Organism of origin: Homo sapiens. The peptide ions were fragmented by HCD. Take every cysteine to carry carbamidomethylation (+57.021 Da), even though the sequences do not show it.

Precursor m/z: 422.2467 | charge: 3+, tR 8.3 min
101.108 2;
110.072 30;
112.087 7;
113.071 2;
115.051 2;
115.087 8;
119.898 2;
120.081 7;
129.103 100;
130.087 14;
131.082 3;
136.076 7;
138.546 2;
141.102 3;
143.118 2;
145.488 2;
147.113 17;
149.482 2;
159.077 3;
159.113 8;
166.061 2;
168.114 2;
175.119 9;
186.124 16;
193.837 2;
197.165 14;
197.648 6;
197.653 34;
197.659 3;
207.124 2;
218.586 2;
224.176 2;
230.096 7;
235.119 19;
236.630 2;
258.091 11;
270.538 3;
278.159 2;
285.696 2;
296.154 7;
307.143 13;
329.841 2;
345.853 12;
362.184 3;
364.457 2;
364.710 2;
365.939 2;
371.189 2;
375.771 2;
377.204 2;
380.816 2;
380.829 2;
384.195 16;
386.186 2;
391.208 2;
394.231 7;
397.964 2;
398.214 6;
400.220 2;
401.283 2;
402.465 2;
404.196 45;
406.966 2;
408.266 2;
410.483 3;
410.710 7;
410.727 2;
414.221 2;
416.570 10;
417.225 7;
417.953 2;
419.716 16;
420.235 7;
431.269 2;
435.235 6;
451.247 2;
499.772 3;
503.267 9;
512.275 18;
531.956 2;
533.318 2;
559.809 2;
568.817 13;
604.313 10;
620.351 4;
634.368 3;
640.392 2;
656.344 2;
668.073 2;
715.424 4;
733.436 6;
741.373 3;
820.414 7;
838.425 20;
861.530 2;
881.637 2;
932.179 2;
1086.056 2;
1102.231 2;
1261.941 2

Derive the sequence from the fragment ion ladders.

Taking the precursor at m/z 422.2467 with its charge of 3+, we get a neutral mass of 1263.718 Da.

Take water plus a proton (19.018) as the start and read the y series from the C-terminus:
y1 147.113: +128.095 = K
y2 307.143: +160.030 = C(+57.02)
y3 404.196: +97.053 = P
y4 503.267: +99.071 = V
y5 604.313: +101.046 = T
y6 741.373: +137.060 = H
y7 838.425: +97.052 = P
Beyond the last y ion, up to the whole peptide (MH+): 426.30 = an unread stretch

Result: [426.30]PHTVPCK, incomplete where a mass is shown.

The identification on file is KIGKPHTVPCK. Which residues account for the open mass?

Gap 426.30 -> KIGK (426.295)
Calculated mass 1263.712 Da; observed 1263.718 Da.

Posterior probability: 0.99
Assignments:
ion	m/z
y1-H2O	129.103
y3	404.196
imm. H	110.072
y7	838.425
y9++	512.275
y1	147.113
y7++	419.716
y1-NH3	130.087
y10++	568.817
y2	307.143
precursor-NH3+++	416.570
y5	604.313
y4	503.267
int GKPH	420.235
y7-H2O	820.414
y7-H2O++	410.710
int PHTV	435.235
y6	741.373
b3-H2O++	141.102
y6-H2O++	362.184
b8++	431.269
y6++	371.189
a1	101.108
b8	861.530
b2-H2O	224.176
b10++	559.809
y3-H2O	386.186